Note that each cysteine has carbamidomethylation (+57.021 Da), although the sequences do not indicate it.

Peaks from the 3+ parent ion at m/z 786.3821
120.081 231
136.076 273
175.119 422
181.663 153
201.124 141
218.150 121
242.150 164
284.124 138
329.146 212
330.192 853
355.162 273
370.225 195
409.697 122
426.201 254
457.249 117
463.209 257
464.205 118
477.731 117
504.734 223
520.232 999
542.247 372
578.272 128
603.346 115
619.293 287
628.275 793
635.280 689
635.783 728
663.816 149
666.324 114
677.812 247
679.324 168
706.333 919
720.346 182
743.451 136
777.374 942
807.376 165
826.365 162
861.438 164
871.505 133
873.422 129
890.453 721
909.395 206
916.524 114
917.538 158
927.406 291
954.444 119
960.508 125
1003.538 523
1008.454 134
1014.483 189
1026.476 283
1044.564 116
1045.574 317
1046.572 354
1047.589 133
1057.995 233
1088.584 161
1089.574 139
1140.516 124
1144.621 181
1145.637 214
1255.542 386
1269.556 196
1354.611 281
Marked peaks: {"y1 +R": 175.119, "y4 +GAC": 463.209, "y5 +G": 520.232, "y6 +V": 619.293, "y7 +S": 706.333, "y8 +A": 777.374, "y9 +L": 890.453, "y10 +I": 1003.538, "y18++": 954.444, "b3 +AVA": 242.150, "b7": 666.324, "b8 +C": 826.365, "b9 +T": 927.406, "b9++": 464.205, "b10 +V": 1026.476, "b11 +N": 1140.516, "b12 +D": 1255.542, "b12++": 628.275, "b13 +V": 1354.611, "b13++": 677.812, "y9-NH3": 873.422, "b9-H2O": 909.395, "b10-H2O": 1008.454, "b10-H2O++": 504.734, "int TV": 201.124, "int VND": 329.146}
First choice: AVAHATDCTVNDVILASVGGACR
Probability correct: 99%
Modified residues: only the fixed ones | Elemental formula: C96H161N31O34S2 | Error: -0.8 ppm | Species: Mycobacterium tuberculosis | Observed mass: 2356.124 Da

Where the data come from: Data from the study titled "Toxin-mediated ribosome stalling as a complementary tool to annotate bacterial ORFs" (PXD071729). Organism of origin: Mycobacterium tuberculosis H37Rv. Protein digestion was performed with trypsin. Analysis was carried out on Orbitrap Eclipse.